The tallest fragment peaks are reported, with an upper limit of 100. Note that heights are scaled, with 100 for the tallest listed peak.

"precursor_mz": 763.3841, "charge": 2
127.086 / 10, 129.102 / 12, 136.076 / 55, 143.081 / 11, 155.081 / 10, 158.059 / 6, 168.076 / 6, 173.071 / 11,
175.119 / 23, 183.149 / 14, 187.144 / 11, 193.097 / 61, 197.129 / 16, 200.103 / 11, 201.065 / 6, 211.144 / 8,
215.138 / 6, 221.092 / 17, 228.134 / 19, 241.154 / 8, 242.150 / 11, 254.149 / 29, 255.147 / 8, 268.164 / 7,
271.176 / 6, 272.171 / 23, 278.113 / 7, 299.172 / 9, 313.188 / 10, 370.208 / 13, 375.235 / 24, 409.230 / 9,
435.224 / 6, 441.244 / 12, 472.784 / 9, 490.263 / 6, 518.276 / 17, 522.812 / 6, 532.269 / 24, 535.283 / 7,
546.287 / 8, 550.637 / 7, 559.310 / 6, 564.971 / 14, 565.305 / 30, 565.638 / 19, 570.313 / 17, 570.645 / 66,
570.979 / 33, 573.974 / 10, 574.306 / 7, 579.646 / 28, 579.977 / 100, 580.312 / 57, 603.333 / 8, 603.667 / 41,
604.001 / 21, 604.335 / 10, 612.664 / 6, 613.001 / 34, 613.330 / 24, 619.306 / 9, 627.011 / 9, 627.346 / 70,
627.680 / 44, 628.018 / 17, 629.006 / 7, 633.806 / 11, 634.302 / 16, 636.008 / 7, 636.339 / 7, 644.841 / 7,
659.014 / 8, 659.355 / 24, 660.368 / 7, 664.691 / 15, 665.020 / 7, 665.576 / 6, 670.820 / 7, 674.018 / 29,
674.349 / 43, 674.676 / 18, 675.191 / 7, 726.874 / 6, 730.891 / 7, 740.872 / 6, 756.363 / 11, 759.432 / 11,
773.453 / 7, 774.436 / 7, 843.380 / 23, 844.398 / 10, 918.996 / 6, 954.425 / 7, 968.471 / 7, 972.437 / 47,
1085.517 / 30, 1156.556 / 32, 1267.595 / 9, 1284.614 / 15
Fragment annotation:
m/z 143.08: b_2
m/z 175.12: y_1
m/z 242.15: b_3
m/z 271.18: y_2-NH3
m/z 370.21: b_4
m/z 375.24: y_3
m/z 441.24: b_5
m/z 490.26: y_4
m/z 619.31: y_5
m/z 633.81: y_11-H2O^2
m/z 634.30: y_11-NH3^2
m/z 756.36: y_6
m/z 954.43: y_8-H2O
m/z 972.44: y_8
m/z 1085.52: y_9
m/z 1156.56: y_10
m/z 1267.60: y_11-NH3
m/z 1284.61: y_11
Candidate peptides: {"AAVQAIESHEDSLR": "high, 99%"}
Elemental formula: C63H104N20O24 | Mass error: +0.3 ppm | Explained intensity: 17% | Bonds covered: 10 of 13 | Protein match: Uncharacterized protein (PTSG_01927, F2TZC9) | Taxon: Salpingoeca rosetta | Measured neutral mass: 1524.754 Da | Order not fixed by the main ion series: E7-S8, S12-L13

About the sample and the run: The study examines the function and protein binding partners of the bacterial sulfonolipid IOR-1A, an inhibitor of rosette formation in the choanoflagellate Salpingoeca rosetta. Synthetic photoaffinity IOR probes were applied to live cells or lysates of S. rosetta and of the bacteria Algoriphagus machipongonensis and Echinicola pacifica. After UV crosslinking, probe-bound proteins were enriched and identified by chemical proteomics. Peptides were produced with trypsin as the protease.